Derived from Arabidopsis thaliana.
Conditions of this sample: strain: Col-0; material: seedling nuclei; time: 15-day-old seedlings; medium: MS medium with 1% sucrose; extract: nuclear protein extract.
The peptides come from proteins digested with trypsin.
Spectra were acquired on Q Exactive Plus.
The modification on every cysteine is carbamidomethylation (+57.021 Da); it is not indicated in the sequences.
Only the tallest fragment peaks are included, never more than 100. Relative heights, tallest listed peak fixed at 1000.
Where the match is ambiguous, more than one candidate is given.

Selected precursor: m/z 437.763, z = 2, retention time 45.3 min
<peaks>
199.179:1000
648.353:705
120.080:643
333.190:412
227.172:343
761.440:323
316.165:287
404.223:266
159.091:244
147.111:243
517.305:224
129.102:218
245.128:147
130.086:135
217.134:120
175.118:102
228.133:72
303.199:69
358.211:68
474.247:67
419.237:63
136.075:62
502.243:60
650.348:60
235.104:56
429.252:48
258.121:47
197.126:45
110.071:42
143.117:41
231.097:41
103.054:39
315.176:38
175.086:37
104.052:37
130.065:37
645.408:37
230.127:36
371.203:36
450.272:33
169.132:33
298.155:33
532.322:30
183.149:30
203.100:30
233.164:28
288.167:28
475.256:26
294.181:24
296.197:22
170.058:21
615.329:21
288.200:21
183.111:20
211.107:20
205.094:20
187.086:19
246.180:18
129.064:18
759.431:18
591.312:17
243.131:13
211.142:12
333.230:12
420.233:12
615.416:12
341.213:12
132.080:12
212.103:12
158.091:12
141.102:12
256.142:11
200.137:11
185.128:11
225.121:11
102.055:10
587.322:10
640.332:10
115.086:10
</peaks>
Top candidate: ILMLAWK
Certainty: confident, 99%
Formula: C43H71N9O8S; Calculated mass: 873.5146 Da; Explained intensity: 69%; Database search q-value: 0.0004; Observed mass: 873.511 Da; Residues whose order the peaks leave open: none
Peak assignments:
199.179 a2
648.353 y5
333.190 y2
227.172 b2
761.440 y6
316.165 y2-NH3
404.223 y3
159.091 immonium W
147.111 y1
517.305 y4
129.102 y1-H2O
245.128 int LM
130.086 y1-NH3
217.134 int LM-CO
358.211 b3
502.243 int MLAW
429.252 p-NH3 2+
258.121 int AW
315.176 y2-H2O
104.052 immonium M
230.127 int AW-CO
371.203 int LAW
185.128 int LA